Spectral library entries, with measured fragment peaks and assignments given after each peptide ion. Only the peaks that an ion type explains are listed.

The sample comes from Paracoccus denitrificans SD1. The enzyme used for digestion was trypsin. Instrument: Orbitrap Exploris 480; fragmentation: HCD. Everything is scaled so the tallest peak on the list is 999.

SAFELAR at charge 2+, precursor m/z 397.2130
60.045 115 a1
84.045 22 immonium E-H2O
86.097 234 immonium L/I
102.055 36 immonium E
112.087 17 immonium R-NH3
120.081 949 immonium F
131.082 999 a2
157.133 47 LA-CO internal
158.092 32 y1-NH3
159.076 417 b2
175.119 190 y1
185.129 17 LA internal
191.118 91 AF-CO internal
219.112 36 AF internal
229.130 47 y2-NH3
246.156 100 y2
249.123 150 FE-CO internal
277.118 142 FE internal
306.144 31 b3
318.178 103 y5++
342.214 39 y3-NH3
359.240 397 y3
390.205 23 FEL internal
470.272 56 y4-H2O
488.282 441 y4
618.325 13 y5-NH3
635.351 585 y5
706.387 34 y6
Probability correct: 98%

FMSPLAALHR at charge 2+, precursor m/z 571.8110
86.097 999 immonium L/I
104.053 99 immonium M
110.072 300 immonium H
112.087 38 immonium R-NH3
120.081 373 immonium F
157.097 78 SP-CO internal
157.134 59 LA-CO internal
175.119 314 y1
183.150 121 PL-CO internal
185.092 81 SP internal
185.129 34 LA internal
211.144 118 PL internal
251.121 570 a2
279.116 276 b2
282.179 26 PLA internal
298.175 28 SPL internal
312.178 67 y2
366.148 36 b3
389.240 315 y7++
423.750 73 y8-H2O++
425.262 103 y3
432.756 124 y8++
496.300 165 y4
567.335 330 y5
680.420 177 y6
760.452 30 y7-NH3
777.473 465 y7
864.504 484 y8
995.540 36 y9
Probability correct: 99%